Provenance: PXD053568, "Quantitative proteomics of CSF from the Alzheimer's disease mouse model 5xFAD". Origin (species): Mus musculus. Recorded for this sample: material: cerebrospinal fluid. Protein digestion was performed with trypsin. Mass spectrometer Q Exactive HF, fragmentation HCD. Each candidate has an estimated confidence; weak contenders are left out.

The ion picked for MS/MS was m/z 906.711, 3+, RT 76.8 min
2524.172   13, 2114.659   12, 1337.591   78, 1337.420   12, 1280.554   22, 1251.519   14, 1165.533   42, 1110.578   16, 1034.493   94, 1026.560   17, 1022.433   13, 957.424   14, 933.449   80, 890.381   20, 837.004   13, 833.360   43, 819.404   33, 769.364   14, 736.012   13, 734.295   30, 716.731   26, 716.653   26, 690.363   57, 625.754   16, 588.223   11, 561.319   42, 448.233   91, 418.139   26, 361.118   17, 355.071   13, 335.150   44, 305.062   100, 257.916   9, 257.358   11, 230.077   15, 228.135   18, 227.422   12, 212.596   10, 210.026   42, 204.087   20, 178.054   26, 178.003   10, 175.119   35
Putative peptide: GM[Oxidation]HTYQVGMNDMGDMTNEEILC[Carbamidomethyl]R
Confidence: strong
Other candidates: n/a
Calculated monoisotopic mass: 2717.1012 Da
Explained intensity: 66%
Bond coverage: 15 of 22
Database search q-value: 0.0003
From protein: Cathepsin S (Ctss, O70370)
Residues: 77-99
Organism: Mus musculus
Precursor neutral mass: 2717.111 Da
Cleavage: one end was not made by the enzyme
Order taken from the database: G1-Q6, M9-D11
Peak annotations:
  175.119 y1 +R
  335.150 y2 +C[Carbamidomethyl]
  448.233 y3 +L
  561.319 y4 +I
  690.363 y5 +E
  819.404 y6 +E
  933.449 y7 +N
  1034.493 y8 +T
  1165.533 y9 +M
  1280.554 y10 +D
  1337.591 y11 +G
  734.295 b6
  833.360 b7 +V
  890.381 b8 +G
  625.754 b11++ +MND
  588.223 b5-H2O
  769.364 b7-CH4SO
  957.424 b9-CH4SO
  228.135 int QV
  230.077 int ND
  361.118 int MND
  418.139 int GMND